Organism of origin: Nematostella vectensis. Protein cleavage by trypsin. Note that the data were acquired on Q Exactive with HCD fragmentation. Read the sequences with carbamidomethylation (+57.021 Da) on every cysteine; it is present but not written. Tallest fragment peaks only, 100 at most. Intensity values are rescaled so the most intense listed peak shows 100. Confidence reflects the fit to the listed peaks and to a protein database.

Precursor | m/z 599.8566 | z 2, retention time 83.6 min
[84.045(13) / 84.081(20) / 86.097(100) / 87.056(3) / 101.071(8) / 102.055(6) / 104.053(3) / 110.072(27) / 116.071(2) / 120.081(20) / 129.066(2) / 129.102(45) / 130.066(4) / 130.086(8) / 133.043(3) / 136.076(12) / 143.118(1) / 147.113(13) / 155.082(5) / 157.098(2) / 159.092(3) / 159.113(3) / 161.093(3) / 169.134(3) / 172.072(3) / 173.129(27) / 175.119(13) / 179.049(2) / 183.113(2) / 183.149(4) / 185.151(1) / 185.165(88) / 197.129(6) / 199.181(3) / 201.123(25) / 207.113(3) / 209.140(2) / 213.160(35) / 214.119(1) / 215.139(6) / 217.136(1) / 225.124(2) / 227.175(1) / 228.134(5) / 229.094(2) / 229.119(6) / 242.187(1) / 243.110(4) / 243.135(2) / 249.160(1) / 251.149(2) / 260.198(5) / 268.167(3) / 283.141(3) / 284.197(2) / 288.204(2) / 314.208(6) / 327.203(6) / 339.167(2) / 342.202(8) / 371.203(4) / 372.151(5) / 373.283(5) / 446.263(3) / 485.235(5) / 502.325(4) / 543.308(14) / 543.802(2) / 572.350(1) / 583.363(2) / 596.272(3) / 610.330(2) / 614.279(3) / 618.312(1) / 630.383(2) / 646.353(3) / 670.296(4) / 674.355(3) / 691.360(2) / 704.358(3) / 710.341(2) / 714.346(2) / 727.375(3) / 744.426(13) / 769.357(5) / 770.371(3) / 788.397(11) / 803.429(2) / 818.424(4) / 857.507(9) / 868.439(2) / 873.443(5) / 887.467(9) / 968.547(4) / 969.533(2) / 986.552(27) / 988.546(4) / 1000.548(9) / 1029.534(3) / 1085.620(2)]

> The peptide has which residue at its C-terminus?
That is lysine (K).

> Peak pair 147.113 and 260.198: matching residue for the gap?
The peaks are 113.085 apart, matching leucine or isoleucine (L/I) with residue mass 113.084.

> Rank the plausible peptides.
LVEINQELLK
Reliability: 0.99
Other possibilities: -

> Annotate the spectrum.
147.113 [y1], 260.198 [y2], 373.283 [y3], 502.325 [y4], 630.383 [y5], 744.426 [y6], 857.507 [y7], 986.552 [y8], 1085.620 [y9], 543.308 [y9^2+], 213.160 [b2], 342.202 [b3], 129.102 [y1-18], 130.086 [y1-17], 242.187 [y2-18], 968.547 [y8-18], 969.533 [y8-17], 185.165 [a2], 314.208 [a3], 199.181 [LL-28 internal], 201.123 [VE-28 internal], 215.139 [EI-28 internal], 225.124 [EI-18 internal], 227.175 [LL internal], 228.134 [IN internal], 229.119 [VE internal], 243.110 [NQ internal], 243.135 [EI internal], 372.151 [NQE internal], 485.235 [EINQ internal], 84.045 [immonium E-18], 84.081 [immonium K-17], 86.097 [immonium L/I], 87.056 [immonium N], 101.071 [immonium Q], 102.055 [immonium E]

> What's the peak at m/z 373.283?
The ion observed at m/z 373.283 is y3. It represents the last 3 residues (LLK), charge 1+.